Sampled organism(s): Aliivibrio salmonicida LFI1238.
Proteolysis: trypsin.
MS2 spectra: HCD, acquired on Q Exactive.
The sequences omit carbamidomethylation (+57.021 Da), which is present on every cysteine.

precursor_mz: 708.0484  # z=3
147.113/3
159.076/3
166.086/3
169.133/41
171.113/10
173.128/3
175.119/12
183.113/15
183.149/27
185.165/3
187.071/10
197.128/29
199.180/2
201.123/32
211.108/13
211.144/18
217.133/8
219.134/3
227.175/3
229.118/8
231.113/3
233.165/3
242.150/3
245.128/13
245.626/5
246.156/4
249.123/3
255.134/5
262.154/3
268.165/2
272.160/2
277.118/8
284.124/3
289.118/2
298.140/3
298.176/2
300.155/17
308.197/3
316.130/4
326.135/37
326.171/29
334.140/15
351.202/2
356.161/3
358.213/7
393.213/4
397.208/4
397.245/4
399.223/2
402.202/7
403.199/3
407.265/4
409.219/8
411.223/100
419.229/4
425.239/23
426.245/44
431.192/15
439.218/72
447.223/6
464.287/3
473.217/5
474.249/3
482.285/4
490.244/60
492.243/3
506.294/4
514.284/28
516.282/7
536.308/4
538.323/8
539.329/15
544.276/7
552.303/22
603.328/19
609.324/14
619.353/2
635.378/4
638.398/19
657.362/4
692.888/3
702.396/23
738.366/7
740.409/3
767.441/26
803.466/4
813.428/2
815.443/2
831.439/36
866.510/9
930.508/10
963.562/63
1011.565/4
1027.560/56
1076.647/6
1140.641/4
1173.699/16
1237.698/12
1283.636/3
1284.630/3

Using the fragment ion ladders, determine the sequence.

The precursor has m/z 708.0484 and charge 3+, which gives a neutral mass of 2121.123 Da.

The y series is read from the C-terminus and starts from water plus a proton (19.018):
y1 175.119: +156.101 = R
y2 246.156: +71.037 = A
y4 490.244: +244.088 = a mass that would fit D + E, or M(+15.99) + P
y5 603.328: +113.084 = L/I
y6 702.396: +99.068 = V
y7 831.439: +129.043 = E
y8 930.508: +99.069 = V
y9 1027.560: +97.052 = P
y10 1140.641: +113.081 = L/I
y11 1237.698: +97.057 = P
MH+ - last y ion: 884.43 = a gap (residues unknown)

b series, reading in from the N-terminus, initial value a proton (1.007):
b? 211.108: +210.101 = a gap (residues unknown)
b? 326.135: +115.027 = D
b? 439.218: +113.083 = L/I
b? 552.303: +113.085 = L/I
b? 609.324: +57.021 = G
b? 738.366: +129.042 = E

Across the two ladders, b 738.366 to the complement of y 1237.698: 147.07 = F

That gives <210.101>DLLGEFPLPVEVL<244.088>AR; these steps do not settle the rest. L is written for L/I.

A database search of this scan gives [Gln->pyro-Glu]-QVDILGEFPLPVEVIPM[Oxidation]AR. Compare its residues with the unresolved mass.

210.101 Da is [Gln->pyro-Glu]-QV, whose residues add up to 210.100.
244.088 Da is PM[Oxidation], whose residues add up to 244.088.
Total: 2121.118 Da calculated, 2121.123 Da from the precursor.

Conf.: confident
Peak labels:
175.119	y1+
183.113	a2+
211.108	b2+
245.626	y4++
246.156	y2+
298.140	a3+
300.155	internal LGE
308.197	internal PLP
316.130	internal PM[Oxidation]A
326.135	b3+
326.171	internal PVE
334.140	internal GEF
358.213	internal FPL
399.223	internal DILG
407.265	internal PLPV
411.223	a4+
425.239	internal PVEV
426.245	y4-CH4SO+
431.192	internal GEFP
439.218	b4+
447.223	internal LGEF
473.217	y4-NH3+
482.285	y9-CH4SO++
490.244	y4+
514.284	y9++
536.308	internal PLPVE
538.323	internal PVEVI
539.329	y5-CH4SO+
552.303	b5+
603.328	y5+
609.324	b6+
619.353	y11++
635.378	internal PLPVEV
638.398	y6-CH4SO+
692.888	y12++
702.396	y6+
738.366	b7+
767.441	y7-CH4SO+
813.428	y7-H2O+
831.439	y7+
866.510	y8-CH4SO+
930.508	y8+
963.562	y9-CH4SO+
1027.560	y9+
1076.647	y10-CH4SO+
1140.641	y10+
1173.699	y11-CH4SO+
1237.698	y11+